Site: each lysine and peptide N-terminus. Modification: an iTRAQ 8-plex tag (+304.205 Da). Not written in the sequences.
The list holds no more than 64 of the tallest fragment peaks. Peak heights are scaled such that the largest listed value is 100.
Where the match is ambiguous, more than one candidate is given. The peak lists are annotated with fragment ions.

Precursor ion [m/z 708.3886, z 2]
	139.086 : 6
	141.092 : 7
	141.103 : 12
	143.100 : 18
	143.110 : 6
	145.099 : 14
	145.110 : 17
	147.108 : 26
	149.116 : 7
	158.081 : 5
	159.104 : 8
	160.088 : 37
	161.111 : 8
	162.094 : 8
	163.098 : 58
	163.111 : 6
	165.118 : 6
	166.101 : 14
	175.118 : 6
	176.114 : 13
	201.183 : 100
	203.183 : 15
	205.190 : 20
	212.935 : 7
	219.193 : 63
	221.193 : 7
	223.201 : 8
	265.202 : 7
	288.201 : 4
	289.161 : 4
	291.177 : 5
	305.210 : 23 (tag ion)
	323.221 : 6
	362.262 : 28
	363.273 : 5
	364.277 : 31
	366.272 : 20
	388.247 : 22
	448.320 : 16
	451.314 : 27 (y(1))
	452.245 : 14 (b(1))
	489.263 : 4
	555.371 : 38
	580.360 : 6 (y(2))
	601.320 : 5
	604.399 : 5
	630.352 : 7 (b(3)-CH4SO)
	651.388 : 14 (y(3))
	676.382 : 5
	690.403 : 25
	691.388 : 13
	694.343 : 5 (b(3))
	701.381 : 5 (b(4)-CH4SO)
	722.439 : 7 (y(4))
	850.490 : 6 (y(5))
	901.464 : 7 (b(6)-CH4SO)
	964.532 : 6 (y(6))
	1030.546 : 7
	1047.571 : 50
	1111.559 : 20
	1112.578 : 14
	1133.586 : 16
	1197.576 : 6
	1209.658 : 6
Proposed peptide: M[Oxidation]NQAAEK (prob. 90%)
Modifications: oxidation on M1 | Monoisotopic mass: 1414.7700 Da | Protein: Synapsin-1 (A0A3Q1EWT8) | Protein's organism: Acanthochromis polyacanthus

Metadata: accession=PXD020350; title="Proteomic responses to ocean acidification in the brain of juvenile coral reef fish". Species of origin: Acanthochromis polyacanthus. Sample conditions: material: whole brain; time: juvenile, 5 weeks old; extract: protein, tryptic peptides, SCX fractionated; mixed channels: control and elevated CO2 (short-term, long-term, inter-generational) for sensitive and tolerant parental phenotypes. Digestion of the proteins employed trypsin. Tandem mass spectra were obtained on Q Exactive HF.